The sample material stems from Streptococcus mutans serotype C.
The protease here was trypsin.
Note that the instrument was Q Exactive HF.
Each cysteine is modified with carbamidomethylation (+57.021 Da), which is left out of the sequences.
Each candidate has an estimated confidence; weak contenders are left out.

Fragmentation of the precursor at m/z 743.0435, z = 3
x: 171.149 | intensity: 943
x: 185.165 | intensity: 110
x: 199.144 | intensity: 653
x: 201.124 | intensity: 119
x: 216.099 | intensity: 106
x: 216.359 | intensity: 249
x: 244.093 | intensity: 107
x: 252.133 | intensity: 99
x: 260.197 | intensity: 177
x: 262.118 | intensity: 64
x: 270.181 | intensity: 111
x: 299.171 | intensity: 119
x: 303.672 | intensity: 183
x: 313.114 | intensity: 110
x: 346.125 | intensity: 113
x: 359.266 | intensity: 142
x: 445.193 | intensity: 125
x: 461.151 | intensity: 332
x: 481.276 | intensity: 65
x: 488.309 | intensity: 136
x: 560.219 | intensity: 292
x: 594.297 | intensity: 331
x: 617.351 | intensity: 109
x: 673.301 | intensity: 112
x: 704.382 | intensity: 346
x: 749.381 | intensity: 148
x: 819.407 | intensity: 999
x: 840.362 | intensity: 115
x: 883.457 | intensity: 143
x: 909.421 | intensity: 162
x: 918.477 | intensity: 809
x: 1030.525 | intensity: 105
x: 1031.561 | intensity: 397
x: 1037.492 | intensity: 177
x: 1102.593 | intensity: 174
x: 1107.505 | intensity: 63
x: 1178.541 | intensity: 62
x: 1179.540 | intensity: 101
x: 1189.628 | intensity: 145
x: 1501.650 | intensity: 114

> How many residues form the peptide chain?
It contains 21 residues.

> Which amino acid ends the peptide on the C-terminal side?
K = lysine.

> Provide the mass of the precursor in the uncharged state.
A neutral mass of 2226.109 Da follows from (m/z − 1.00728) × 3.

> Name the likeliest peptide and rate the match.
1. VVAGGTYFNESALVDSEEVIK [99%]

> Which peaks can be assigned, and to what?
ion	m/z
a2	171.149
b2	199.144
GGT internal	216.099
NE internal	244.093
y2	260.197
FN internal	262.118
b3	270.181
SEE internal	346.125
y3	359.266
SEEV internal	445.193
DSEE internal	461.151
y4	488.309
y5	617.351
y6	704.382
y7	819.407
y8	918.477
y9	1031.561
y10	1102.593
b11-H2O	1107.505
b12-H2O	1178.541
b12-NH3	1179.540
y11	1189.628

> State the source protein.
Acetate kinase (ackA, Q8DS57), residues 90 to 110.

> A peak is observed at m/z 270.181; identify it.
Ion b3 is the peak at m/z 270.181: the first 3 residues (VVA), charge 1+.

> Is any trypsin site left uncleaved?
No missed sites.